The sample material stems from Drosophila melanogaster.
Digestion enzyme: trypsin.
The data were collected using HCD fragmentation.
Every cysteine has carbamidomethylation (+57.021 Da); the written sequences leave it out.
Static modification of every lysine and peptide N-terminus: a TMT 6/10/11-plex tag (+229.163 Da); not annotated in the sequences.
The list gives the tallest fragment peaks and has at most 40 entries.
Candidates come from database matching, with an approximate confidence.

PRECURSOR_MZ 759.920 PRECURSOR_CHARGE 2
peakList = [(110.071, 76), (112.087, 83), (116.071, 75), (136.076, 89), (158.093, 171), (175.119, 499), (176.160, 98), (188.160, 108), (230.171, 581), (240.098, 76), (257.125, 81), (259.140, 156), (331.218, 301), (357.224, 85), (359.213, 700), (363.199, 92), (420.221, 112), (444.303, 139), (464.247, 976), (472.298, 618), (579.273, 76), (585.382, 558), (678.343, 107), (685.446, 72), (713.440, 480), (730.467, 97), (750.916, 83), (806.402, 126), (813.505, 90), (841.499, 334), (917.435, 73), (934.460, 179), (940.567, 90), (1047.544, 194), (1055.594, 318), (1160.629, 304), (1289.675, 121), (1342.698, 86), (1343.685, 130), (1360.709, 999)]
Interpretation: ELLQQVDTSTR, probability 99%
Modifications: only the fixed ones; Formula: C61[13C]4H112N17[15N]O23; Share of listed intensity explained: 78%; From protein: Keratin, type II cytoskeletal 1 (KRT1, P04264); Species: Homo sapiens; Observed mass: 1517.825 Da; Termini: one end was not made by the enzyme; Order taken from the database: S9-T10
Fragment annotation: 112.087 -> R-NH3 immonium; 158.093 -> y(1)-NH3+; 175.119 -> y(1)+; 230.171 -> whole tag; 257.125 -> internal QQ; 259.140 -> y(2)-NH3+; 331.218 -> a(1)+; 359.213 -> b(1)+; 363.199 -> y(3)+; 444.303 -> a(2)+; 464.247 -> y(4)+; 472.298 -> b(2)+; 579.273 -> y(5)+; 585.382 -> b(3)+; 678.343 -> y(6)+; 685.446 -> a(4)+; 713.440 -> b(4)+; 750.916 -> precursor-H2O++; 806.402 -> y(7)+; 813.505 -> a(5)+; 841.499 -> b(5)+; 917.435 -> y(8)-NH3+; 934.460 -> y(8)+; 940.567 -> b(6)+; 1047.544 -> y(9)+; 1055.594 -> b(7)+; 1160.629 -> y(10)+